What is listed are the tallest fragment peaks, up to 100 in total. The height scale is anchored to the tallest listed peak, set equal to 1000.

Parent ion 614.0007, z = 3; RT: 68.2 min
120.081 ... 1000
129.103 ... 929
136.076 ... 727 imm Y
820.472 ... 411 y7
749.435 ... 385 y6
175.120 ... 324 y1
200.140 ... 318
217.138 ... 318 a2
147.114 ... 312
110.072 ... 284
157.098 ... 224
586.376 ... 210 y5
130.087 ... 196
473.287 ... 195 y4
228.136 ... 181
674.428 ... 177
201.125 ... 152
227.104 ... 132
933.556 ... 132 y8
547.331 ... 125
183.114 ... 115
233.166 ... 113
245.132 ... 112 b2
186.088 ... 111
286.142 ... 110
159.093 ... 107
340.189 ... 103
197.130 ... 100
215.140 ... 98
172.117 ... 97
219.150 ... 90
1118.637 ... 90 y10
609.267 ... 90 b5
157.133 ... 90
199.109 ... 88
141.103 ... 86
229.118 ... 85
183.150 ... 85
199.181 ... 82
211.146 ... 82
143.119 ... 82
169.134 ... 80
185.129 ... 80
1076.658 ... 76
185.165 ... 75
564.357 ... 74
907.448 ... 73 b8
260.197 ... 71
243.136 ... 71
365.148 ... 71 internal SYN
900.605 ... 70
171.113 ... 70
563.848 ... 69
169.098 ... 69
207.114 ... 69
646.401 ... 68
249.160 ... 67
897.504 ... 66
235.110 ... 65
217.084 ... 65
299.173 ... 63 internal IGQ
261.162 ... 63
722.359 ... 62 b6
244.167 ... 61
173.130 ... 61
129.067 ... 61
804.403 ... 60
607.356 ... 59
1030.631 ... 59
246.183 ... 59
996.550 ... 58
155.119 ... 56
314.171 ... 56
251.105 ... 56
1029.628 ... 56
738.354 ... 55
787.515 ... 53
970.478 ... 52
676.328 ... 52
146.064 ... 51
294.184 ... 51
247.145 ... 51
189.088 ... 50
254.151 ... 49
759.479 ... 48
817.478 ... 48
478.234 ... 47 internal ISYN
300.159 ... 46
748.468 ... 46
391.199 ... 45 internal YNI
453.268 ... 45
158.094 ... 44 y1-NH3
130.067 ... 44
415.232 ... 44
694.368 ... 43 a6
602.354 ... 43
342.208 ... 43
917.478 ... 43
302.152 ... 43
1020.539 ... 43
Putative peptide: MISYNIGQIAYLNALR [0.99]
Theoretical neutral mass: 1838.9713 Da | Matched intensity: 28%

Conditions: Proteolysis: trypsin. Fragmentation type: HCD.